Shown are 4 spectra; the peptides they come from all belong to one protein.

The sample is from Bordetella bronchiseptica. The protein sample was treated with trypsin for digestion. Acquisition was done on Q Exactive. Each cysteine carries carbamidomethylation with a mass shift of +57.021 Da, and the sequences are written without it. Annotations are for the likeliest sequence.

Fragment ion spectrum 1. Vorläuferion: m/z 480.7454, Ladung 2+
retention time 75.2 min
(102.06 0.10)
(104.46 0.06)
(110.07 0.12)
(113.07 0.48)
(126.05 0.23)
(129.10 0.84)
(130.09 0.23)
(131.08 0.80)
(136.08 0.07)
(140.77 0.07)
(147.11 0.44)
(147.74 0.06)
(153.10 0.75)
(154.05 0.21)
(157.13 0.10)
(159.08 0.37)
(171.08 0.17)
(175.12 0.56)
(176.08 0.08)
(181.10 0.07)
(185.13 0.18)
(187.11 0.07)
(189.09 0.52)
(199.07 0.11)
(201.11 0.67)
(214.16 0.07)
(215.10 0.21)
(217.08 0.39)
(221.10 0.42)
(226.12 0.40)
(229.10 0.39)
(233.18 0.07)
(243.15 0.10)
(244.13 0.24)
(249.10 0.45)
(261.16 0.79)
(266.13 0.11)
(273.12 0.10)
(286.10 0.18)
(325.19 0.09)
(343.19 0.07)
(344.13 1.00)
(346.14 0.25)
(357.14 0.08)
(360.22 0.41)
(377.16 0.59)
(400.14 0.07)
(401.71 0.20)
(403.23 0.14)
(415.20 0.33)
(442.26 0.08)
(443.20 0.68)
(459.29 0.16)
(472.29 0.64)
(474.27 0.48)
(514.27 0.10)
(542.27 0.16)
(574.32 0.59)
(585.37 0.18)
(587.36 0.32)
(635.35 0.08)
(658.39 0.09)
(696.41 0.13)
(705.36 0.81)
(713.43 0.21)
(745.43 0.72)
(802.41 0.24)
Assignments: 147.11 -> y1 +K; 261.16 -> y2 +N; 360.22 -> y3 +V; 459.29 -> y4 +V; 574.32 -> y5 +D; 705.36 -> y6 +M; 802.41 -> y7 +P; 401.71 -> y7++; 159.08 -> b2 +GT; 129.10 -> y1-H2O; 130.09 -> y1-NH3; 243.15 -> y2-H2O; 244.13 -> y2-NH3; 343.19 -> y3-NH3; 131.08 -> a2; 344.13 -> int. PMD; 346.14 -> int. MDV; 443.20 -> int. PMDV; 542.27 -> int. PMDVV
Rank 1: GTPMDVVNK, probability 99%
Likely also present: SESALALDR (2+, m/z 481.25): 175.12 -> y1; 217.08 -> b2; 403.23 -> y3; 474.27 -> y4; 587.36 -> y5; 658.39 -> y6; 745.43 -> y7

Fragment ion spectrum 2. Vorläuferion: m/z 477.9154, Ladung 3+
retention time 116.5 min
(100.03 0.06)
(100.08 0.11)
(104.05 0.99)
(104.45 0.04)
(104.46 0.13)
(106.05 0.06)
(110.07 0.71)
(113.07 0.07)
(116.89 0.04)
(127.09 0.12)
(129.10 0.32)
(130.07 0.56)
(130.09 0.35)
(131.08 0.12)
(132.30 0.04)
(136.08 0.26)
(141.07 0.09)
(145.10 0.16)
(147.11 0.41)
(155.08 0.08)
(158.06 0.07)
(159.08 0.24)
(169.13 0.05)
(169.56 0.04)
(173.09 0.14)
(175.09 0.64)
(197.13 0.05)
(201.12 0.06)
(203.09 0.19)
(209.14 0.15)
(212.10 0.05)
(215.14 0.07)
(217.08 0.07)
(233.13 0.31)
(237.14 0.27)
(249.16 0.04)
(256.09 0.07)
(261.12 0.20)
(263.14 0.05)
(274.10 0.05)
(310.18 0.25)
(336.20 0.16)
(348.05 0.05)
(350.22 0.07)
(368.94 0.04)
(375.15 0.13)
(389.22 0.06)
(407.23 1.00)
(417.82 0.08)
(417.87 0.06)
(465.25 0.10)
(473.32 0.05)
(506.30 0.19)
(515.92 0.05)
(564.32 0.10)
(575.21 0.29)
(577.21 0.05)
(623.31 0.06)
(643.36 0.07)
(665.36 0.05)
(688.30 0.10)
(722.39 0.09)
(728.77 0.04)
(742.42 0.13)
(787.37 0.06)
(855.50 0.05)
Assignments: 147.11 -> y1 +K; 310.18 -> y2 +Y; 407.23 -> y3 +P; 506.30 -> y4 +V; 643.36 -> y5 +H; 742.42 -> y6 +V; 855.50 -> y7 +I; 203.09 -> b2 +MA; 129.10 -> y1-H2O; 130.09 -> y1-NH3; 389.22 -> y3-H2O; 175.09 -> a2; 131.08 -> int. TG-CO; 141.07 -> int. TG-H2O; 145.10 -> int. AT-CO; 155.08 -> int. AT-H2O; 159.08 -> int. TG; 169.13 -> int. VP-CO; 173.09 -> int. AT; 197.13 -> int. VP; 209.14 -> int. VH-CO; 217.08 -> int. TD; 233.13 -> int. PY-CO; 237.14 -> int. VH; 256.09 -> int. GTD-H2O; 261.12 -> int. PY; 274.10 -> int. GTD; 336.20 -> int. VHV; 350.22 -> int. IVH; 375.15 -> int. TGTD; 465.25 -> int. DIVH; 104.05 -> immonium M; 110.07 -> immonium H; 136.08 -> immonium Y
Rank 1: MATGTDIVHVPYK, probability 99%

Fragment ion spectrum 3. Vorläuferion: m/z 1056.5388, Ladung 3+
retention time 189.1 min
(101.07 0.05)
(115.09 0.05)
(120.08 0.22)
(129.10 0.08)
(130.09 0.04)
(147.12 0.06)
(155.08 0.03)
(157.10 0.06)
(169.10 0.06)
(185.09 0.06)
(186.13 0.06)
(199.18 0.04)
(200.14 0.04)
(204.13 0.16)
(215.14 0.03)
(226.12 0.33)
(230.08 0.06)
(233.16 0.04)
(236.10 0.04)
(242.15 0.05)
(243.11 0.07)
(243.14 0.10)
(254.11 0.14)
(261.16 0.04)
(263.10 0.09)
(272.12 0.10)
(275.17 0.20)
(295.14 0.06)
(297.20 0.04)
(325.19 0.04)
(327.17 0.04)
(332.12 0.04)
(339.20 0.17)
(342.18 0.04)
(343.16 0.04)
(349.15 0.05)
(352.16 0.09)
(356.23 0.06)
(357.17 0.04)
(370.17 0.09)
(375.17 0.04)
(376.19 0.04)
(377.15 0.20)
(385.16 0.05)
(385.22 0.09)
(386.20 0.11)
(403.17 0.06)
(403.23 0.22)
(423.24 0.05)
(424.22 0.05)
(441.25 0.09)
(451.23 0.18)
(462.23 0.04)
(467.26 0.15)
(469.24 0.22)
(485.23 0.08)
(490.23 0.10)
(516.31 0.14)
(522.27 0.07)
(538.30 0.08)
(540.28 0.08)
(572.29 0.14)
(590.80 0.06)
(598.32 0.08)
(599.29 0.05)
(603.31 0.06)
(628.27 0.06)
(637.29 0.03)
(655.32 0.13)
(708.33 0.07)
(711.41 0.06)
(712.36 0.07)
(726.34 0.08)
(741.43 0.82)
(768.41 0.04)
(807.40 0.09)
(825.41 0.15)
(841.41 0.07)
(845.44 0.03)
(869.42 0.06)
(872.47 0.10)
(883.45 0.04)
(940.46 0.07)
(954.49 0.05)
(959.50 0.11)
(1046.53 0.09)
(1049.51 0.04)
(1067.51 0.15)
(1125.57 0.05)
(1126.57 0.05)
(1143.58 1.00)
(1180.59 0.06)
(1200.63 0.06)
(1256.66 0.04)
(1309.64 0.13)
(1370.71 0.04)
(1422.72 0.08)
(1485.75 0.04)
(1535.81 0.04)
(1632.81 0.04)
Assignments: 147.12 -> y1 +K; 204.13 -> y2 +G; 275.17 -> y3 +A; 403.23 -> y4 +Q; 516.31 -> y5 +I; 741.43 -> y7 +PQ; 872.47 -> y8 +M; 959.50 -> y9 +S; 1046.53 -> y10 +S; 1143.58 -> y11 +P; 572.29 -> y11++; 1256.66 -> y12 +L; 1370.71 -> y13 +N; 1485.75 -> y14 +D; 1632.81 -> y15 +F; 370.17 -> b5; 469.24 -> b6 +V; 540.28 -> b7 +A; 726.34 -> b9 +DA; 825.41 -> b10 +V; 1067.51 -> b13 +GGQ; 1180.59 -> b14 +I; 1309.64 -> b15 +E; 1422.72 -> b16 +L; 1535.81 -> b17 +I; 130.09 -> y1-NH3; 386.20 -> y4-NH3; 1125.57 -> y11-H2O; 1126.57 -> y11-NH3; 352.16 -> b5-H2O; 451.23 -> b6-H2O; 522.27 -> b7-H2O; 637.29 -> b8-H2O; 708.33 -> b9-H2O; 807.40 -> b10-H2O; 1049.51 -> b13-H2O; 342.18 -> a5; 226.12 -> int. PQ; 230.08 -> int. DN; 233.16 -> int. IF-CO; 242.15 -> int. QI; 254.11 -> int. PSS-H2O; 261.16 -> int. IF; 263.10 -> int. FD; 272.12 -> int. PSS; 339.20 -> int. PQI; 343.16 -> int. DNL; 376.19 -> int. IFD; 377.15 -> int. FDN; 467.26 -> int. PQIQ; 490.23 -> int. IFDN; 538.30 -> int. PQIQA; 628.27 -> int. PSSMPQ; 120.08 -> immonium F
Rank 1: GSGPAVADAVGGQIELIFDNLPSSMPQIQAGK, probability 99%

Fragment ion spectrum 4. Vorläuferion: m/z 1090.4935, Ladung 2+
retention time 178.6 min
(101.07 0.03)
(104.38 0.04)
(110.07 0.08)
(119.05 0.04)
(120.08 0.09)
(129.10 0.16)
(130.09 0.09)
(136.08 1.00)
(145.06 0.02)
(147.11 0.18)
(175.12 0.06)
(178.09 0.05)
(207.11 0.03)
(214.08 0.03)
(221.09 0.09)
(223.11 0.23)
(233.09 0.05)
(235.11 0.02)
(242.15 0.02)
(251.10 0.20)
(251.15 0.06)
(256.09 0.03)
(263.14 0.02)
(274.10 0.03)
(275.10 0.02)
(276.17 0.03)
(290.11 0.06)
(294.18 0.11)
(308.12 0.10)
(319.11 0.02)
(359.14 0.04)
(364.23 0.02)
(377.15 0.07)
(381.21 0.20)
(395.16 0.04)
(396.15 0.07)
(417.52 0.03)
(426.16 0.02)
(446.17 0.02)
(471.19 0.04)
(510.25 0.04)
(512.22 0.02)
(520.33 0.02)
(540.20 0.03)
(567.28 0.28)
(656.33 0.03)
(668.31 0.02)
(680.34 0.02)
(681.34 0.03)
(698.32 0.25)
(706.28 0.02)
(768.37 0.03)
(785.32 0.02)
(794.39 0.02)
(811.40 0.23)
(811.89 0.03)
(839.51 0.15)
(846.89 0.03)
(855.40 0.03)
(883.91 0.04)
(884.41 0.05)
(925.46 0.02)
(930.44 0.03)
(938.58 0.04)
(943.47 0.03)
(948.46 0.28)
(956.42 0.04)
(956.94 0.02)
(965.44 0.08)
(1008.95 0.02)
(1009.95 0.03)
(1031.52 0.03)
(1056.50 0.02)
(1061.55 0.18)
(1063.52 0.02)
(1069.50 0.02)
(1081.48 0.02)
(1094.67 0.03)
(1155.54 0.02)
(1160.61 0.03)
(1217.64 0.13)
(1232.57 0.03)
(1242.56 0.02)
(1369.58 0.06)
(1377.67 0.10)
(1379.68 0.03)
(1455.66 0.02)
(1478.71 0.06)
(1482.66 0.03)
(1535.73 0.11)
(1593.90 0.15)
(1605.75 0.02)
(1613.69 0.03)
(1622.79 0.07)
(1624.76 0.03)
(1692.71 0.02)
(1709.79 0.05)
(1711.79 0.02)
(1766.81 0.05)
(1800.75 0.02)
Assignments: 147.11 -> y1 +K; 294.18 -> y2 +F; 381.21 -> y3 +S; 510.25 -> y4 +E; 567.28 -> y5 +G; 698.32 -> y6 +M; 811.40 -> y7 +L; 948.46 -> y8 +H; 1061.55 -> y9 +L; 1160.61 -> y10 +V; 1217.64 -> y11 +G; 1377.67 -> y12 +C; 1478.71 -> y13 +T; 1535.73 -> y14 +G; 768.37 -> y14++; 811.89 -> y15++ +S; 1709.79 -> y16 +S; 855.40 -> y16++; 1766.81 -> y17 +G; 883.91 -> y17++; 965.44 -> y18++ +Y; 1008.95 -> y19++ +S; 251.10 -> b2 +YS; 471.19 -> b4 +YG; 1369.58 -> b13; 1482.66 -> b14 +L; 1613.69 -> b15 +M; 129.10 -> y1-H2O; 130.09 -> y1-NH3; 276.17 -> y2-H2O; 930.44 -> y8-H2O; 680.34 -> y12-H2O++; 1605.75 -> y15-NH3; 846.89 -> y16-NH3++; 956.94 -> y18-NH3++; 233.09 -> b2-H2O; 396.15 -> b3-H2O; 540.20 -> b5-H2O; 223.11 -> a2; 1081.48 -> parent-H2O++; 145.06 -> int. GS; 207.11 -> int. SF-CO; 221.09 -> int. YG; 235.11 -> int. SF; 251.15 -> int. LH; 256.09 -> int. GES-H2O; 274.10 -> int. GES; 290.11 -> int. SYG-H2O; 308.12 -> int. SYG; 319.11 -> int. GTC; 364.23 -> int. LHL; 395.16 -> int. SYGS; 110.07 -> immonium H; 120.08 -> immonium F; 136.08 -> immonium Y; 884.41 -> y17++ isotope
Rank 1: YSYGSSGTCGVLHLMGESFK, probability 99%

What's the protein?
Tripartite tricarboxylate transporter family receptor (L490_3873, A0ABR4RAC9).

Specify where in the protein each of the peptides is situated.
YSYGSSGTCGVLHLMGESFK (157-176), MATGTDIVHVPYK (177-189), GSGPAVADAVGGQIELIFDNLPSSMPQIQAGK (190-221), GTPMDVVNK (263-271).

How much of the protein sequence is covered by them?
74 of the 327 residues, or 23%.